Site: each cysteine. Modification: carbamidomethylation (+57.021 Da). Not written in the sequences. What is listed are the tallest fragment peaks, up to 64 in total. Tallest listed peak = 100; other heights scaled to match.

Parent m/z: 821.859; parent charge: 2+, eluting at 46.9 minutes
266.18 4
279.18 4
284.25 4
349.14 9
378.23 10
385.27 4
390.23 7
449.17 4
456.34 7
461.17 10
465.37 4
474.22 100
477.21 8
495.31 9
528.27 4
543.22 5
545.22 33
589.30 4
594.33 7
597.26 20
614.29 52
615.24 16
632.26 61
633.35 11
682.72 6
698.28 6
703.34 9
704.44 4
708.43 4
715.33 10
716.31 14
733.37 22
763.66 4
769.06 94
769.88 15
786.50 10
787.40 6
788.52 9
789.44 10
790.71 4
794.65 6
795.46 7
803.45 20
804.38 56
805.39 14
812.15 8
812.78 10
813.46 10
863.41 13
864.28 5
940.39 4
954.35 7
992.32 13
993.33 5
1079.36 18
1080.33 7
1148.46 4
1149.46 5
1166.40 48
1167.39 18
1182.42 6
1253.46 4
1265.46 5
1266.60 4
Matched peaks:
m/z 279.18: b2
m/z 378.23: b3
m/z 390.23: y3
m/z 449.17: a4
m/z 461.17: y4
m/z 477.21: b4
m/z 589.30: y5
m/z 682.72: y12^2
m/z 703.34: y6
m/z 704.44: y6+i
m/z 812.78: prec-H2O^2
m/z 863.41: y7
m/z 864.28: y7+i
m/z 940.39: b8
m/z 992.32: y8
m/z 993.33: y8+i
m/z 1079.36: y9
m/z 1080.33: y9+i
m/z 1148.46: y10-H2O
m/z 1149.46: y10-NH3
m/z 1166.40: y10
m/z 1167.39: y10+i
m/z 1182.42: b10
m/z 1253.46: b11
m/z 1265.46: y11
m/z 1266.60: y11+i
Top hit: YDVVSSECNQATNR (99%)
Modifications: only the fixed ones
Chemical formula: C65H103N21O27S
Theoretical neutral mass: 1641.7053 Da
Intensity explained: 25%
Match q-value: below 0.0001

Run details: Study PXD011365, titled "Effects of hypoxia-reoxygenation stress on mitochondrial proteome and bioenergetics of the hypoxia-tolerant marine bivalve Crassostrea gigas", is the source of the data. Sample species: Magallana gigas. Proteolysis was carried out with trypsin. MS2 fragmentation method: CID. Fragments were measured at unit resolution, so match them within 0.5 m/z.